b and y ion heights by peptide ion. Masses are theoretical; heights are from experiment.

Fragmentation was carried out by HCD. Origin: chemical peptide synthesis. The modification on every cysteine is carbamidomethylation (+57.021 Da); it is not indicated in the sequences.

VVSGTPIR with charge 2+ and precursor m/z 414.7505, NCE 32
-----
630.36, int 100 "y6"
175.12, int 15 "y1"
729.43, int 13 "y7"
199.14, int 11 "b2"
543.32, int 10 "y5"
385.26, int 7 "y3"
486.30, int 2 "y4"
-----

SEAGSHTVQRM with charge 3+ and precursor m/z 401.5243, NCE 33
-----
634.33, int 100 "y5"
533.29, int 41 "y4"
217.08, int 33 "b2"
386.20, int 32 "y6++"
434.22, int 28 "y3"
493.75, int 26 "y9++"
458.23, int 20 "y8++"
429.72, int 11 "y7++"
306.16, int 10 "y2"
771.39, int 10 "y6"
915.45, int 7 "y8"
-----

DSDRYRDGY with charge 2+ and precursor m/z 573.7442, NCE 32
-----
516.23, int 100 "y8++"
454.70, int 60 "b7++"
415.20, int 48 "y6++"
397.18, int 22 "b6++"
673.29, int 17 "y5"
182.08, int 12 "y1"
203.07, int 7 "b2"
483.21, int 7 "b8++"
510.23, int 7 "y4"
239.10, int 6 "y2"
474.19, int 6 "b4"
472.71, int 5 "y7++"
637.26, int 2 "b5"
-----